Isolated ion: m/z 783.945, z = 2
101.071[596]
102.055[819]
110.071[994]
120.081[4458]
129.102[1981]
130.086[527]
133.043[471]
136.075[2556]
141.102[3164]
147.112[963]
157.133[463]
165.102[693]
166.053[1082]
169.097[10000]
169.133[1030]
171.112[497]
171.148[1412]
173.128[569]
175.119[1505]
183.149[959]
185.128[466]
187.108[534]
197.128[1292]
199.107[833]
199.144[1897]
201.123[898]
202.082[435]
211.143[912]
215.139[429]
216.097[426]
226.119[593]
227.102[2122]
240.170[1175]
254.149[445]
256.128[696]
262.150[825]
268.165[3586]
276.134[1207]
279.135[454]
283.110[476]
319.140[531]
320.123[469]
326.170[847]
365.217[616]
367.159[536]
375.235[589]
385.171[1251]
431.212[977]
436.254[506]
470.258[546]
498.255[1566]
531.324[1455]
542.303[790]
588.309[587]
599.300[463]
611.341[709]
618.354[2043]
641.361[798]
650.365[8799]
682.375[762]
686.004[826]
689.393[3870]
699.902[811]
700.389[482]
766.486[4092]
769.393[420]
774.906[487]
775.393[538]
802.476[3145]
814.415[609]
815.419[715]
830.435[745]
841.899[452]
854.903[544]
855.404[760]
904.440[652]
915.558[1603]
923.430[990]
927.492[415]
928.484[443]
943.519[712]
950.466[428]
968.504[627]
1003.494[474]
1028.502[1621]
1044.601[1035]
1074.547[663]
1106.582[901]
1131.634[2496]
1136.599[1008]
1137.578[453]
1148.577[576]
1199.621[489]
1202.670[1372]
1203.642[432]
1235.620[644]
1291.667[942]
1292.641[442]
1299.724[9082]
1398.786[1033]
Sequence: APVPASELLASGVLSR
Assignment confidence: confident
Also possible: n/a
Elemental formula: C69H119N19O22; Calculated mass: 1565.8777 Da; Intensity explained: 55%; Bond coverage: 13 of 15; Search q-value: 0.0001; Taxon: Homo sapiens; Measured neutral mass: 1565.875 Da
Interpreted peaks: 102.055: immonium E; 141.102: a2; 157.133: LA-CO internal; 169.097: b2; 169.133: PV-CO internal; 173.128: LS-CO internal; 175.119: y1; 185.128: LA internal; 197.128: PV internal; 201.123: LS internal; 216.097: ASG internal; 240.170: a3; 256.128: PAS internal; 262.150: y2; 268.165: b3; 365.217: b4; 375.235: y3; 385.171: PASE internal; 436.254: b5; 498.255: PASEL internal; 531.324: y5; 611.341: PASELL internal; 618.354: y6; 641.361: y13-H2O++; 650.365: y13++; 689.393: y7; 699.902: y14++; 802.476: y8; 915.558: y9; 1044.601: y10; 1131.634: y11; 1202.670: y12; 1299.724: y13; 1398.786: y14

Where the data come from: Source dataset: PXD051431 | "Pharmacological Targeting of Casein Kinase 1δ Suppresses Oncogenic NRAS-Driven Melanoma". Taxonomy: Homo sapiens. Conditions of this sample: material: cells; treatment: bait: FLAG-S-USP46; extract: tandem affinity purification (anti-FLAG then S-protein). The enzyme used for digestion was trypsin. The mass spectrometer used was Q Exactive, with HCD as the fragmentation method.